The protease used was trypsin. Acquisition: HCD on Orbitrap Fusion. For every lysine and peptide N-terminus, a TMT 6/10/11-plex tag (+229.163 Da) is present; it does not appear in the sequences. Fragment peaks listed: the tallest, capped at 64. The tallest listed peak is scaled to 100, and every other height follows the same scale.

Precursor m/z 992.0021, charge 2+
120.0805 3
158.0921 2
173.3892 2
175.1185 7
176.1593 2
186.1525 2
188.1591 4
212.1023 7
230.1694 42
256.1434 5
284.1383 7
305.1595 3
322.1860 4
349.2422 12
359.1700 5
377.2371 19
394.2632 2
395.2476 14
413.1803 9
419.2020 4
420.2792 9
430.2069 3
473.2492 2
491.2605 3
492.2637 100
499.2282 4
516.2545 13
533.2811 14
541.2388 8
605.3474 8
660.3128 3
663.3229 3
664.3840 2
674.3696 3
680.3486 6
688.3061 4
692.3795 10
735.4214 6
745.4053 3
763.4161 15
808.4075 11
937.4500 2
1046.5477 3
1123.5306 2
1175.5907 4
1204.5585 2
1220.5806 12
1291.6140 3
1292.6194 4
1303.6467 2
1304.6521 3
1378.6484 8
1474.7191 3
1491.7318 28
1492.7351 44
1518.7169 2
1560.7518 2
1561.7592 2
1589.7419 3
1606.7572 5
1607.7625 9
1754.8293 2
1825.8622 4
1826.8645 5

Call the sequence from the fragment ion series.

With m/z 992.0021 and charge 2+, the precursor has a neutral mass of 1981.990 Da.

y series, read from the C-terminus, beginning at water plus a proton (19.018):
y1 175.1185: +156.1007 = R
y2 322.1860: +147.0675 = F
y4 533.2811: +211.0951 = possibly N + P
y5 680.3486: +147.0675 = F
y6 808.4075: +128.0589 = Q
y7 937.4500: +129.0425 = E
y8 1123.5306: +186.0806 = W
y9 1220.5806: +97.0500 = P
y10 1291.6140: +71.0334 = A
y11 1378.6484: +87.0344 = S
y12 1491.7318: +113.0834 = L/I
y13 1606.7572: +115.0254 = D
MH+ - last y ion: 376.24 = F with the terminal +229.16

b-ion ladder, read starting at the N-terminus, from a single proton (1.007):
b1 377.2371: +376.2298 = F with the terminal +229.16
b2 492.2637: +115.0266 = D
b3 605.3474: +113.0837 = L/I
b4 692.3795: +87.0321 = S
b5 763.4161: +71.0366 = A
b7 1046.5477: +283.1316 = possibly P + W
b8 1175.5907: +129.0430 = E
b9 1303.6467: +128.0560 = Q

That gives FDLSAPWEQF[211.0951 Da]FR; these steps do not settle the rest. Mass does not tell L from I, so L stands for either.

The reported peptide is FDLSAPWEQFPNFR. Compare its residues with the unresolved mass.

211.0951: PN, 211.096 by calculation
Calculated mass 1981.989 Da; observed 1981.990 Da.

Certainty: 99%
Annotated peaks: 120.0805 -> Imm-F; 158.0921 -> y1-NH3; 175.1185 -> y1; 212.1023 -> internal PN; 230.1694 -> intact tag; 256.1434 -> internal PW-CO; 284.1383 -> internal PW; 305.1595 -> y2-NH3; 322.1860 -> y2; 349.2422 -> a1; 359.1700 -> internal FPN; 377.2371 -> b1; 413.1803 -> internal PWE; 419.2020 -> y3-NH3; 492.2637 -> b2; 516.2545 -> y4-NH3; 533.2811 -> y4; 541.2388 -> internal PWEQ; 605.3474 -> b3; 663.3229 -> y5-NH3; 664.3840 -> a4; 674.3696 -> b4-H2O; 680.3486 -> y5; 688.3061 -> internal PWEQF; 692.3795 -> b4; 735.4214 -> a5; 745.4053 -> b5-H2O; 763.4161 -> b5; 808.4075 -> y6; 937.4500 -> y7; 1046.5477 -> b7; 1123.5306 -> y8; 1175.5907 -> b8; 1220.5806 -> y9; 1291.6140 -> y10; 1292.6194 -> y10 13C; 1303.6467 -> b9; 1304.6521 -> b9 13C; 1378.6484 -> y11; 1474.7191 -> y12-NH3; 1491.7318 -> y12; 1492.7351 -> y12 13C; 1589.7419 -> y13-NH3; 1606.7572 -> y13; 1607.7625 -> y13 13C